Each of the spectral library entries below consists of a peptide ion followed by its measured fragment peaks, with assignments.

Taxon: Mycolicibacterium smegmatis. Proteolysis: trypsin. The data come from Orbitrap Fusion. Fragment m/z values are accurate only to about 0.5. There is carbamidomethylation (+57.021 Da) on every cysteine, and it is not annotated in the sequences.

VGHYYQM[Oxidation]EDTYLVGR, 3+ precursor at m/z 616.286
129.20 <11%> a2;
136.11 <66%> immonium Y;
155.08 <13%>;
159.12 <18%>;
173.09 <28%>;
175.14 <59%> y1;
183.15 <15%>;
185.21 <10%>;
195.20 <17%>;
201.05 <28%>;
215.11 <11%> y2-NH3;
228.12 <16%>;
232.15 <46%> y2;
254.18 <13%>;
277.11 <15%>;
292.06 <13%>;
294.17 <37%> b3;
296.66 <15%>;
314.17 <15%> y3-NH3;
323.14 <22%>;
331.27 <55%> y3;
352.26 <18%>;
373.21 <15%>;
375.18 <17%>;
378.22 <15%>;
394.04 <28%>;
407.67 <26%>;
416.32 <36%>;
429.23 <18%> a4;
433.21 <32%>;
444.37 <77%> y4;
445.29 <20%> y4 isotope;
457.22 <19%> b4;
458.33 <15%>;
487.41 <10%>;
521.31 <17%>;
537.23 <11%>;
538.33 <19%>;
540.51 <13%>;
546.29 <26%>;
550.26 <16%> y9++;
556.22 <12%>;
592.29 <15%> a5;
607.39 <59%> y5;
608.29 <15%> y5 isotope;
620.23 <19%> b5;
621.24 <25%> b10++;
659.36 <47%>;
708.39 <75%> y6;
709.35 <14%> y6 isotope;
720.43 <11%>;
748.31 <33%> b6;
774.52 <100%>;
775.37 <13%>;
797.48 <11%>;
805.47 <16%> y7-H2O;
823.48 <30%> y7;
824.67 <10%> y7 isotope;
873.69 <31%>;
934.51 <21%> y8-H2O;
952.52 <20%> y8;
960.49 <28%>;
961.48 <13%>;
1031.62 <14%>
Estimated probability: 99%